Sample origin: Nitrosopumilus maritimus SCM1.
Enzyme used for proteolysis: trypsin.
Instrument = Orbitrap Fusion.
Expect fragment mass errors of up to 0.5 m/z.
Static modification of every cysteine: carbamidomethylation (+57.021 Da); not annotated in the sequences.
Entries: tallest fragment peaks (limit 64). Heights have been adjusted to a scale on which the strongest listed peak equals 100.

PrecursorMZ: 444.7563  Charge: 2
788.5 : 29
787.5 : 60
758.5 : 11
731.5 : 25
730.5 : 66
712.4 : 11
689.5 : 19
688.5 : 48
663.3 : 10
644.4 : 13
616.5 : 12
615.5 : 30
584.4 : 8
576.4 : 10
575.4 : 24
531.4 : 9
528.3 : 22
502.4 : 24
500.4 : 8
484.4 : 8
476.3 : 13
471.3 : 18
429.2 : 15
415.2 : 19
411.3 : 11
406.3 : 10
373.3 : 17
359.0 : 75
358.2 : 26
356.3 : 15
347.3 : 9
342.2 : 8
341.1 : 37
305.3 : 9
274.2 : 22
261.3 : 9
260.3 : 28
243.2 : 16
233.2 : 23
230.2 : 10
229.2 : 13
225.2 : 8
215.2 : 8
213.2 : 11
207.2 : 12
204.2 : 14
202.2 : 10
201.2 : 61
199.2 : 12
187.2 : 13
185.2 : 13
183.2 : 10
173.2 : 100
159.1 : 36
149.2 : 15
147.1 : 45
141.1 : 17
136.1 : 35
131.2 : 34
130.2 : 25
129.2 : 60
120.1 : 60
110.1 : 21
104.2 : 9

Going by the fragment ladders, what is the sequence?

The neutral mass of the precursor (m/z 444.7563, 2+) is 887.498 Da.

y ions in order from the C-terminus, measured from water plus a proton (19.018):
y1 147.1: +128.1 = K/Q
y2 260.3: +113.2 = L/I
y3 373.3: +113.0 = L/I
y4 502.4: +129.1 = E
y5 615.5: +113.1 = L/I
y6 730.5: +115.0 = D
y7 787.5: +57.0 = G
How far from the last y ion to MH+? 101.0 = T

Beginning at a proton (1.007), read the b ions from the N-terminus:
b2 159.1: +158.1 = a mass that would fit A + S, or G + T
b3 274.2: +115.1 = D

TGDIELIK, calculated mass 887.496 Da, is the peptide that was matched. The mass differences alone cannot distinguish L from I or K from Q.

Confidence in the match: 99%
Peak assignments:
* 129.2 = y1-H2O
* 131.2 = a2
* 141.1 = b2-H2O
* 147.1 = y1
* 159.1 = b2
* 260.3 = y2
* 274.2 = b3
* 356.3 = y3-NH3
* 373.3 = y3
* 484.4 = y4-H2O
* 502.4 = y4
* 615.5 = y5
* 616.5 = y5 isotope
* 712.4 = y6-H2O
* 730.5 = y6
* 731.5 = y6 isotope
* 787.5 = y7
* 788.5 = y7 isotope